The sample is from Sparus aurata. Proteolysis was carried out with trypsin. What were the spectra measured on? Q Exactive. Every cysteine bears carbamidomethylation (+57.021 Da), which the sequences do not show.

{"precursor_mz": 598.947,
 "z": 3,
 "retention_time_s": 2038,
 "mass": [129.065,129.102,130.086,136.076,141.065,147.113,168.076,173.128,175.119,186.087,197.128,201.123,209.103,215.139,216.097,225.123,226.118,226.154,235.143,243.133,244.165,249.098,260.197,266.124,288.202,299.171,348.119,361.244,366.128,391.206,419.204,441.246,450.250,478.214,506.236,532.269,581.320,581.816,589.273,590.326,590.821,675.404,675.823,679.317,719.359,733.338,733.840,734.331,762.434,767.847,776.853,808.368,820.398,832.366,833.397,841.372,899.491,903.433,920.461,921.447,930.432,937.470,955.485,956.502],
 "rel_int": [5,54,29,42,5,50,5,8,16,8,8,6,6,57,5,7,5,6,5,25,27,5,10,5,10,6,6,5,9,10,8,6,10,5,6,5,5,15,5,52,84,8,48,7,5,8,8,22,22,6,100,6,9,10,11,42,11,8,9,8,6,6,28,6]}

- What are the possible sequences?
  LESDGTERVEGSMTQR (prob. 0.99)

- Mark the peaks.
  y1 175.12, y6 679.32, y7 808.37, y9^2+ 532.27, y12^2+ 675.82, y13^2+ 733.34, y14^2+ 776.85, y15^2+ 841.37, b2 243.13, y14-18^2+ 767.85, y15-18^2+ 832.37, b2-18 225.12, a2 215.14, y13^2+ M+1 733.84

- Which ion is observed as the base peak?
  The peak at m/z 776.853 is assigned to y14^2+, which represents the last 14 residues (SDGTERVEGSMTQR), charge 2+.

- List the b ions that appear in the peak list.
  b2.